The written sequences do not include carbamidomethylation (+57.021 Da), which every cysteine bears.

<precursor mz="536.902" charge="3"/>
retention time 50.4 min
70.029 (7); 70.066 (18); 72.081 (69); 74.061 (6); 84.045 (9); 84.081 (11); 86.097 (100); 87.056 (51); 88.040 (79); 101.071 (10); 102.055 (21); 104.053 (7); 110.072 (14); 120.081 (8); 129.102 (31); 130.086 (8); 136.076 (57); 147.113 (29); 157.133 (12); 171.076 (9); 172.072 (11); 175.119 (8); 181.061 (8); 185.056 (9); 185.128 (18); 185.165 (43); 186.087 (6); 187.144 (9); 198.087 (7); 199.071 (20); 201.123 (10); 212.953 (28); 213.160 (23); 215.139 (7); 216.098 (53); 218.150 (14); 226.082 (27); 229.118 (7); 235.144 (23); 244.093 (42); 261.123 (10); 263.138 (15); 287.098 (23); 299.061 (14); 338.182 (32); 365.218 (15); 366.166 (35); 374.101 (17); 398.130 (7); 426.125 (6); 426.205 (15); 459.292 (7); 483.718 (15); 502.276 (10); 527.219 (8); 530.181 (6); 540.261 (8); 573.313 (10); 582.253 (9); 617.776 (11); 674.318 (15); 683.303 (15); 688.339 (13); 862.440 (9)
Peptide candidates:
- NEGNDLDYDAHFAK (prob. 99%)
Modified residues: none
Molecular formula: C69H97N19O26
Explained intensity: 58%
Cleavages seen: 10 of 13
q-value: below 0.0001
Species: Cryptococcus neoformans
Ions assigned: y1 (147.113); y1++ (74.061); y2 (218.150); y3 (365.218); y4 (502.276); y5 (573.313); y6 (688.339); y7++ (426.205); y8++ (483.718); y9++ (540.261); y12++ (683.303); b2 (244.093); b5 (530.181); y1-H2O (129.102); y1-NH3 (130.086); y2-NH3 (201.123); b2-H2O (226.082); b4-NH3 (398.130); a1 (87.056); a2 (216.098); internal GN (172.072); internal DL (229.118); internal GND (287.098); imm E-H2O (84.045); imm K-NH3 (84.081); imm L/I (86.097); imm D (88.040); imm E (102.055); imm H (110.072); imm F (120.081); imm Y (136.076)

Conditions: The biological source of the sample is Cryptococcus neoformans VNI. Sample details: strain: clinical isolate 2807 (VNI); material: cytoplasmic protein extract of yeast cells; medium: minimal medium. For digestion, trypsin was used. Spectra were acquired on Q Exactive HF.